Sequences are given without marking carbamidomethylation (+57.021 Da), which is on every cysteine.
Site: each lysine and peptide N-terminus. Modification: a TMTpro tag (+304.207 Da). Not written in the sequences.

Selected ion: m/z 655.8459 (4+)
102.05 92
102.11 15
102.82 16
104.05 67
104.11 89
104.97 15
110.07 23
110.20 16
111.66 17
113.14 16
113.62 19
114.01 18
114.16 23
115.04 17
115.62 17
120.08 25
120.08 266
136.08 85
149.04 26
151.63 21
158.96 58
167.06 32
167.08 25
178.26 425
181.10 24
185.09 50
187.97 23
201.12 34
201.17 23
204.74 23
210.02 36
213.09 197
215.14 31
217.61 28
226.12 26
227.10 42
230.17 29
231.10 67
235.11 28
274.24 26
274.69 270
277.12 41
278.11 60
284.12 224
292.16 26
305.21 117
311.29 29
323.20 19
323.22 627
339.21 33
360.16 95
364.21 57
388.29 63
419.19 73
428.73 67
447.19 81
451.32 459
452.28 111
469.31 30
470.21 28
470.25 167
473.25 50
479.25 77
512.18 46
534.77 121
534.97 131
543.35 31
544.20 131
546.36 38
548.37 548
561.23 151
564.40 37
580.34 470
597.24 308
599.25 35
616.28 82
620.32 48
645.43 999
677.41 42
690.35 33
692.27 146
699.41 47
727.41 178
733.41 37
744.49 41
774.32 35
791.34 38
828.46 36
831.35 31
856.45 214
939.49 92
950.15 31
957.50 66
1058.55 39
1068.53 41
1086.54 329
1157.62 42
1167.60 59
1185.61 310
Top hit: FQFETEVPDAYNMVPPK
Match probability: 0.99
Alternatives: -
PTMs: only the fixed ones
Theoretical neutral mass: 2619.3540 Da
Error: +0.2 ppm
Intensity explained: 67%
Backbone bonds with an ion: 11 of 16
Source protein: NEDD8-conjugating enzyme UBE2F (Ube2f, Q9CY34)
Location: 81-97
Taxon: Mus musculus
Residues the ladder does not order: P8-M13
Annotated peaks: 102.05 imm. E | 104.05 imm. M | 120.08 imm. F | 136.08 imm. Y | 185.09 internal-PD-CO | 213.09 internal-PD | 231.10 internal-ET | 235.11 internal-AY | 274.69 y2++ | 277.12 internal-FE | 278.11 internal-YN | 284.12 internal-PDA | 305.21 cleaved tag | 323.22 y3++ | 447.19 internal-PDAY | 451.32 y1 | 452.28 b1 | 548.37 y2 | 561.23 internal-PDAYN | 580.34 b2 | 645.43 y3 | 692.27 internal-PDAYNM | 699.41 a3 | 727.41 b3 | 744.49 y4 | 828.46 a4 | 856.45 b4 | 939.49 b5-H2O | 957.50 b5 | 1058.55 a6 | 1068.53 b6-H2O | 1086.54 b6 | 1157.62 a7 | 1167.60 b7-H2O | 1185.61 b7

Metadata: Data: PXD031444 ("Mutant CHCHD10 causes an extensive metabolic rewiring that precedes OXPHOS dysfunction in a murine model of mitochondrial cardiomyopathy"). The specimen is from Mus musculus. Sample conditions: material: heart. Cleavage enzyme: trypsin. The fragmentation method was HCD, and the measurements were made on Orbitrap Fusion Lumos.